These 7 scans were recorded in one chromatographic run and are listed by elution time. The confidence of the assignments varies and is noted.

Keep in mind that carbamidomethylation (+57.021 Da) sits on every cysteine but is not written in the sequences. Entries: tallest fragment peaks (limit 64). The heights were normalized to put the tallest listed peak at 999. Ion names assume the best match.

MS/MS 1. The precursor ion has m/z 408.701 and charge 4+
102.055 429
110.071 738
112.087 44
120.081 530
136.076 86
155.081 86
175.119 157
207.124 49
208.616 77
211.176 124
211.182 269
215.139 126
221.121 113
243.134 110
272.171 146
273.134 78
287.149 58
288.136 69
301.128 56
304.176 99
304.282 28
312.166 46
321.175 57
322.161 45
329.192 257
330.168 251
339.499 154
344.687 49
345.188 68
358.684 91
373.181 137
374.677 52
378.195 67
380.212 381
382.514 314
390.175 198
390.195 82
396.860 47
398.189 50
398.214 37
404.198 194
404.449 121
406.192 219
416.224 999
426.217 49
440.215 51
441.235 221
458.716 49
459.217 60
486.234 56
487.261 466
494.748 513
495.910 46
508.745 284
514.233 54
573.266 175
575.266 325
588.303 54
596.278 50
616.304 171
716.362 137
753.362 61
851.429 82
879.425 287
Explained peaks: immonium E 102.055, immonium H 110.071, immonium R-NH3 112.087, immonium F 120.081, immonium Y 136.076, internal-GP 155.081, y1 175.119, y4++ 208.616, b3++ 221.121, y2 272.171, internal-YH-CO 273.134, b2-NH3 287.149, internal-YH 301.128, b2 304.176, y3-NH3 312.166, y3 329.192, b7+++ 339.499, b5++ 358.684, b8+++ 382.514, y4-H2O 398.214, prec-H2O++++ 404.198, prec-H2O++++ M+1 404.449, b9+++ 406.192, y4 416.224, b6++ 440.215, b3 441.235, y8++ 458.716, y5 487.261, b7++ 508.745, y9-NH3++ 514.233, b8++ 573.266, b4 588.303, y10++ 596.278, y6 616.304, b5 716.362, y7 753.362, a6 851.429, b6 879.425
Leading candidate: FRHFQYHEASGPR
Posterior probability: 0.99

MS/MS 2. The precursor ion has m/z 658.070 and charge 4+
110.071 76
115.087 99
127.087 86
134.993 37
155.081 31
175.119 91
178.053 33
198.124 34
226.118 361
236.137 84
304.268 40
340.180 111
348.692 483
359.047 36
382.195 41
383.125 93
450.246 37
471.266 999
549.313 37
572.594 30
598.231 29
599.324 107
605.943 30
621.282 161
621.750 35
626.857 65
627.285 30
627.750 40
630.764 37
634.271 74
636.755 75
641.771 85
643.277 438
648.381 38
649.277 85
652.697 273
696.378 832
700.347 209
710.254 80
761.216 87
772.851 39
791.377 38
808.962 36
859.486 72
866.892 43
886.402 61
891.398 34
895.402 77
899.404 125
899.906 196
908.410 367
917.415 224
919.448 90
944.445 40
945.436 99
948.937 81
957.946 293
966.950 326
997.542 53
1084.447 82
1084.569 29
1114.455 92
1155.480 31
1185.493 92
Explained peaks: immonium H 110.071, a2 127.087, b2 155.081, y1 175.119, internal-PQ-CO 198.124, internal-PQ 226.118, y4++ 236.137, y6-NH3++ 340.180, y6++ 348.692, y4 471.266, y5 599.324, y6 696.378, b15++ 772.851, b8 791.377, b17++ 866.892, b18-H2O++ 908.410, b18++ 917.415, y17++ 919.448, b19-H2O++ 957.946, b19++ 966.950, y9 997.542, y10 1084.569
Leading candidate: GPNQSHGIGTASWNHSTTVPQPQAR as its M+1 isotope
Posterior probability: 0.90

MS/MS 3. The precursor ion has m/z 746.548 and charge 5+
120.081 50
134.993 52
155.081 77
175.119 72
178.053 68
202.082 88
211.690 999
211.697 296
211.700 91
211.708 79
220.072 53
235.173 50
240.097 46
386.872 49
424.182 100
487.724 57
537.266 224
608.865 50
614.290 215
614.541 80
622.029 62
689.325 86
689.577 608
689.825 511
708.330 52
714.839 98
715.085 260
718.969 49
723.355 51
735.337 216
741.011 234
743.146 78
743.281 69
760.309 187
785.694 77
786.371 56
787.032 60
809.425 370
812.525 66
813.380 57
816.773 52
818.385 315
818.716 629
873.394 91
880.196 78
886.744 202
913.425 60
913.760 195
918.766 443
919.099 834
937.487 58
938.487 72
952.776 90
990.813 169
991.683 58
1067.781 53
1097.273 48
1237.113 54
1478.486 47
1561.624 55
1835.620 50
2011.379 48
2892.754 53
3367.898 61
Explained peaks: immonium F 120.081, y1 175.119, b2 202.082, prec-NH3^5 743.146, b7-NH3 743.281, b7 760.309, y19+++ 786.371, y20+++ 818.716, b8 873.394, y22+++ 886.744, y23+++ 919.099, y24+++ 952.776
Leading candidate: SNENSEVITPGFPPN[Deamidated]HDQGEQYEHNRVHKPDR
Posterior probability: 0.25
Also possible: SNENSEVITPGFPPNHDQGEQYEHN[Deamidated]RVHKPDR - 0.25; SNENSEVITPGFPPNHDQ[Deamidated]GEQYEHNRVHKPDR - 0.15; SNENSEVITPGFPPNHDQGEQYEHNRVHKPDR as its M+1 isotope - 0.15

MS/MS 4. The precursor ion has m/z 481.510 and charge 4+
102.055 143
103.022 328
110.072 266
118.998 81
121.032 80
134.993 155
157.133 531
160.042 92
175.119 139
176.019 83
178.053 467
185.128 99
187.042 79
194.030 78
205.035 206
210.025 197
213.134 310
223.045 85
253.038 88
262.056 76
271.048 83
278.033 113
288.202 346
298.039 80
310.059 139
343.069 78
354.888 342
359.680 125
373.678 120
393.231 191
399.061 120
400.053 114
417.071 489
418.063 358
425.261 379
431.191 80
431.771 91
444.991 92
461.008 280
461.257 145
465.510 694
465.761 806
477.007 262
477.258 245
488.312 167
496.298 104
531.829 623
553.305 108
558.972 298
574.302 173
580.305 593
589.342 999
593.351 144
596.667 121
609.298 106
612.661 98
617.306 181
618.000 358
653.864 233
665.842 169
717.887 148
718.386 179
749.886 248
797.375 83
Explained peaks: immonium E 102.055, immonium H 110.072, a2 157.133, y1 175.119, b2 185.128, y3++ 213.134, y2 288.202, y9+++ 354.888, b6++ 373.678, y10+++ 393.231, y3 425.261, b7++ 431.191, y7++ 431.771, prec-CH4SO++++ 465.510, prec-CH4SO++++ M+1 465.761, prec-H2O++++ 477.007, prec-NH3++++ 477.258, y8++ 488.312, y4 496.298, y9++ 531.829, b5-CH4SO 553.305, y14+++ 580.305, y10++ 589.342, y5 593.351, b10++ 609.298, b5 617.306, y15+++ 618.000, y11++ 653.864, b11++ 665.842, y12++ 718.386, b13++ 749.886, b7-CH4SO 797.375
Leading candidate: ALRM[Oxidation]EEDSIRLPAHLR
Posterior probability: 0.99

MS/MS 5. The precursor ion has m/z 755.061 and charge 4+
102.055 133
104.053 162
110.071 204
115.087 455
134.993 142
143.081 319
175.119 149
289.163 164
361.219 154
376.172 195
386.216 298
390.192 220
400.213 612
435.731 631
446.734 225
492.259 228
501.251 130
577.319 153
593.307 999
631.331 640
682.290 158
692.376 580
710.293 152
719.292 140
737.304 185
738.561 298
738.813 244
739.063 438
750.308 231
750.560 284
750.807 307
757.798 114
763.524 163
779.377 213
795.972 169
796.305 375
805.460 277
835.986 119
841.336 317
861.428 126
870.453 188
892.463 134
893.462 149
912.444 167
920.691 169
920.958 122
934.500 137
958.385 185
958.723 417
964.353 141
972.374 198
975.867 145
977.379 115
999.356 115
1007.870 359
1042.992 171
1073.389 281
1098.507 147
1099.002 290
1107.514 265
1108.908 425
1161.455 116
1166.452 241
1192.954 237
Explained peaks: immonium E 102.055, immonium M 104.053, immonium H 110.071, a2 115.087, b2 143.081, y1 175.119, internal-THH 376.172, b8++ 400.213, b9++ 435.731, b10++ 501.251, b6 631.331, y6 710.293, y27++++ 737.304, prec-H2O++++ 750.560, prec-NH3++++ 750.807, y22+++ 796.305, y7 841.336, b9 870.453, y8 972.374, y10 1166.452
Leading candidate: AALTHHPAAMSN[Deamidated]GNMNTMGHMMEMMGSR
Posterior probability: 0.60
Also possible: AALTHHPAAMSNGN[Deamidated]MNTMGHMMEMMGSR - 0.15; AALTHHPAAMSNGNMN[Deamidated]TMGHMMEMMGSR - 0.10

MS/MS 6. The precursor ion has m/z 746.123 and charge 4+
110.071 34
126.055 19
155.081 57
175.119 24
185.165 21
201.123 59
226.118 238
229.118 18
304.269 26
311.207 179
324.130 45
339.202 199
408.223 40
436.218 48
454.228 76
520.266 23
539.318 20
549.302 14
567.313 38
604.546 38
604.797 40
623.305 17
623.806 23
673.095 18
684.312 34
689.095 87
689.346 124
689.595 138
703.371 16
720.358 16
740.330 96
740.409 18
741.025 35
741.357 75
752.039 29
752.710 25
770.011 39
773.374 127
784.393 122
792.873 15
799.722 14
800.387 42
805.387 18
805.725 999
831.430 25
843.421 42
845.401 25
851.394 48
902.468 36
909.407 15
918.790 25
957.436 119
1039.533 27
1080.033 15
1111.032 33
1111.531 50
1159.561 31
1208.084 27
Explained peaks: immonium H 110.071, internal-PG 155.081, y1 175.119, a2 201.123, internal-PGA 226.118, b2 229.118, internal-LPGA 339.202, b5-H2O 436.218, b5 454.228, y9++ 520.266, a6 539.318, b6-H2O 549.302, b6 567.313, y26++++ 689.095, y26++++ M+1 689.346, y26++++ M+2 689.595, y6 703.371, y20+++ 741.025, y13-NH3++ 741.357, y21+++ 773.374, y14-NH3++ 805.387, y22+++ 805.725, y7 831.430, y23+++ 843.421, y8 902.468, y9 1039.533, y20++ 1111.032, y20++ M+1 1111.531, y21++ 1159.561, y22++ 1208.084
Leading candidate: DLPGAIPPPMSAAHQLQAM[Oxidation]HAQSAELQR
Posterior probability: 0.50
Also possible: DLPGAIPPPM[Oxidation]SAAHQLQAMHAQSAELQR - 0.40

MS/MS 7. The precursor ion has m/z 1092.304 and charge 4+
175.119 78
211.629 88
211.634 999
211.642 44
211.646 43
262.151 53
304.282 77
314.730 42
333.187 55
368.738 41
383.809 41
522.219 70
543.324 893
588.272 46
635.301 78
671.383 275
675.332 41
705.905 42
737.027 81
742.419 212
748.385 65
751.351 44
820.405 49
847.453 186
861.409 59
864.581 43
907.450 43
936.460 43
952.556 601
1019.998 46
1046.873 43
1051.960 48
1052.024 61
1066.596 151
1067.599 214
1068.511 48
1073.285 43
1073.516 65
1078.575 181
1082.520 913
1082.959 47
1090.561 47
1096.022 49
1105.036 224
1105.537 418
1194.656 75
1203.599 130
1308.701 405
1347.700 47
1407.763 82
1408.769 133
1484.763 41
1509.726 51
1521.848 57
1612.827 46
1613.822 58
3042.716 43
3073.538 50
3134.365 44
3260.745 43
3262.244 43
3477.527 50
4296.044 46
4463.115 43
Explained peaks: y1 175.119, y2 262.151, y3 333.187, internal-TYQE 522.219, y5 543.324, y6 671.383, y7 742.419, y9 952.556, y10 1066.596, y11 1194.656, y12 1308.701, y13 1407.763, y13 M+1 1408.769
Leading candidate: TKIKADPDGPEAQAEACSGERTYQELLVNQNPIAQPLASR
Posterior probability: 0.90

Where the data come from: Material from Homo sapiens was analysed. Peptides were generated by digestion with trypsin. Fragmentation technique: HCD.